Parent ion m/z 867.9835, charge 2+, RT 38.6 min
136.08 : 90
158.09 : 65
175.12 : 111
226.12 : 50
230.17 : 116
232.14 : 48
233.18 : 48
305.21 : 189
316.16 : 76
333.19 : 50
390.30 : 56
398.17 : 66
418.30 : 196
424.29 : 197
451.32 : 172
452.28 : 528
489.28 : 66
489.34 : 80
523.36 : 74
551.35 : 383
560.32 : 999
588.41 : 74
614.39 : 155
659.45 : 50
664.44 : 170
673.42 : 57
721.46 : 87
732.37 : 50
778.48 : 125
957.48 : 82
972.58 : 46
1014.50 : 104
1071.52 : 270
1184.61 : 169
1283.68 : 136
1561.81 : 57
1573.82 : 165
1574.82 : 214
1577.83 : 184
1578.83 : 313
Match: (tmtpro)-FVIGGPQGDAGVTGR
Confidence: 99%
Chemical formula: C70[13C]7H124N20[15N]2O23
Precursor mass error: +8.0 ppm
Cleavages seen: 11 of 14
Fragment matches:
m/z 175.12: y1
m/z 232.14: y2
m/z 333.19: y3
m/z 489.28: y5
m/z 560.32: y6
m/z 732.37: y8
m/z 957.48: y10
m/z 1014.50: y11
m/z 1071.52: y12
m/z 1184.61: y13
m/z 1283.68: y14
m/z 452.28: b1
m/z 551.35: b2
m/z 664.44: b3
m/z 721.46: b4
m/z 778.48: b5
m/z 158.09: y1-NH3
m/z 316.16: y3-NH3
m/z 424.29: a1
m/z 523.36: a2
m/z 226.12: int. PQ
m/z 398.17: int. PQGD
m/z 305.21: whole tag

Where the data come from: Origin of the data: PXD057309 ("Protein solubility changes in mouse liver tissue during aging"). Sample origin: Mus musculus. Sample conditions: run type: fraction series; material: liver; fraction: 48. Protease: trypsin. Instrument = Orbitrap Exploris 480; fragmentation = HCD.